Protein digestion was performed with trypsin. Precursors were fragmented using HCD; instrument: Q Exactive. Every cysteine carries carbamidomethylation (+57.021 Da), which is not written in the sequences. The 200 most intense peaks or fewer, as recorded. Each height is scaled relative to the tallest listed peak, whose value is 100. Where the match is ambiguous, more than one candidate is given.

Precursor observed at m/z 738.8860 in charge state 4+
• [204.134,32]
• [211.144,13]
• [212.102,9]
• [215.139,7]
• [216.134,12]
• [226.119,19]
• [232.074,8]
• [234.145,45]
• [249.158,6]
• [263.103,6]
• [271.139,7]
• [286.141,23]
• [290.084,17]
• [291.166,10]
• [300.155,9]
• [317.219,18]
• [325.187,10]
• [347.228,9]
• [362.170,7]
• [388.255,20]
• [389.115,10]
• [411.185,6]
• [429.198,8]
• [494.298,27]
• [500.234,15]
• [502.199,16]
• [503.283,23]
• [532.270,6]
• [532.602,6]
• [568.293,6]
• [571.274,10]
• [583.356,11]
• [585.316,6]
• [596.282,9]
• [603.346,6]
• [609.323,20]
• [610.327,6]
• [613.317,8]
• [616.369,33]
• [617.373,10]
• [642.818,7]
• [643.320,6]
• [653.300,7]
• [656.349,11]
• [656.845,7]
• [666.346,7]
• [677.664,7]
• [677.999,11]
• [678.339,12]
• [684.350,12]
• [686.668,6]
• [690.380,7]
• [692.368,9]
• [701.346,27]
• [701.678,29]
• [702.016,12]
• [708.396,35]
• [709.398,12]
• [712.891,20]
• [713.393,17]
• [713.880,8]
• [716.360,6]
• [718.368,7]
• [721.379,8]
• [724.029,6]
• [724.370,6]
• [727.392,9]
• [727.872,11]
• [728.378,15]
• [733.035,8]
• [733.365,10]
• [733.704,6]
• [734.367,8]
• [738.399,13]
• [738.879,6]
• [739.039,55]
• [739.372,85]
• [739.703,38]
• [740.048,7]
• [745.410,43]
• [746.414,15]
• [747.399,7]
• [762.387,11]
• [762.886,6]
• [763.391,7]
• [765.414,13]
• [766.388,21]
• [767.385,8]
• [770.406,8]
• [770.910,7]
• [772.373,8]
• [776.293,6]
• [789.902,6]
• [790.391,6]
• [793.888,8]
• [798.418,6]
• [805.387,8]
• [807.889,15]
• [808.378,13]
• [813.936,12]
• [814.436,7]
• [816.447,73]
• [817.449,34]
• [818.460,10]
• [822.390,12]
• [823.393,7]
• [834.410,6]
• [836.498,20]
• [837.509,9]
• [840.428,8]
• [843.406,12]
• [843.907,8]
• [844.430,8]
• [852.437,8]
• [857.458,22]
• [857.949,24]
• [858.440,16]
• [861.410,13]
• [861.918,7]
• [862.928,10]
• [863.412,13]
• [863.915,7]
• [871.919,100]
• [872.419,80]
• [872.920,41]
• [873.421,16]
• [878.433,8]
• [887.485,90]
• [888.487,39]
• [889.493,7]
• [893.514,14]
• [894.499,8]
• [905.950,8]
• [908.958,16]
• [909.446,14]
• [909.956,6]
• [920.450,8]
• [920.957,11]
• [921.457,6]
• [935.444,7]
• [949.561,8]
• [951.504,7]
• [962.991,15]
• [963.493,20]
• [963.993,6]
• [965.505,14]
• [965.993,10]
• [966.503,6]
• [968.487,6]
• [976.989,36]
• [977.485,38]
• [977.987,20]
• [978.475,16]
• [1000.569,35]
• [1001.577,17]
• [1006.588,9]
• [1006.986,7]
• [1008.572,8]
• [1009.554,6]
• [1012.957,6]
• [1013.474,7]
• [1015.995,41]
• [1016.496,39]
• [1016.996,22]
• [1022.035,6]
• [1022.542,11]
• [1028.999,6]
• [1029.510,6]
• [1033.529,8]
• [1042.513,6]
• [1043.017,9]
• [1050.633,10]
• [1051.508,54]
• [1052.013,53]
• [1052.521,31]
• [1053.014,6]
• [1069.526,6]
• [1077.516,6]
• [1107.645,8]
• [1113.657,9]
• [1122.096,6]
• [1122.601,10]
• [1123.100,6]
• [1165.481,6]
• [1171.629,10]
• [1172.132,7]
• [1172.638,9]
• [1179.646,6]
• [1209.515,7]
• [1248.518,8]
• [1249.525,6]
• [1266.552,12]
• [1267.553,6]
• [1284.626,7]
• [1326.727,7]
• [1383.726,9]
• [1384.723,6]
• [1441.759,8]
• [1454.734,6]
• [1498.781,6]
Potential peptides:
* AQASTHGIGKFADVACAGPLLAAELDALGK, 99%
Modifications: only the fixed ones | Bonds covered: 20 of 29 | Neutral mass: 2951.515 Da | Stretches of unproven order: A1-A3, S4-H6, G9-K10, F11-D13, V14-A15, G29-K30
Assigned peaks: y2+ = 204.134, internal AGP = 226.119, b3+ = 271.139, internal ADV = 286.141, internal LDA = 300.155, y3+ = 317.219, y4+ = 388.255, internal AELD = 429.198, y5+ = 503.283, b6+ = 596.282, y6+ = 616.369, y6+ M+1 = 617.373, b13++ = 642.818, b13++ M+1 = 643.320, b7+ = 653.300, y7-H2O+ = 727.392, b15++ = 727.872, y7-NH3+ = 728.378, y7+ = 745.410, y7+ M+1 = 746.414, b8+ = 766.388, b8+ M+1 = 767.385, b16++ = 807.889, y8+ = 816.447, y8+ M+1 = 817.449, y8+ M+2 = 818.460, b17-H2O++ = 834.410, b17++ = 843.406, b17++ M+1 = 843.907, b18-NH3++ = 863.412, b18-NH3++ M+1 = 863.915, b18++ = 871.919, b18++ M+1 = 872.419, b18++ M+2 = 872.920, b18++ M+3 = 873.421, y9+ = 887.485, y9+ M+1 = 888.487, y9+ M+2 = 889.493, b19++ = 920.450, b19++ M+1 = 920.957, b19++ M+2 = 921.457, b10+ = 951.504, b20++ = 976.989, b20++ M+1 = 977.485, b20++ M+2 = 977.987, y10+ = 1000.569, y10+ M+1 = 1001.577, b21++ = 1033.529, y11+ = 1113.657, b13+ = 1284.626, b15+ = 1454.734, y15+ = 1498.781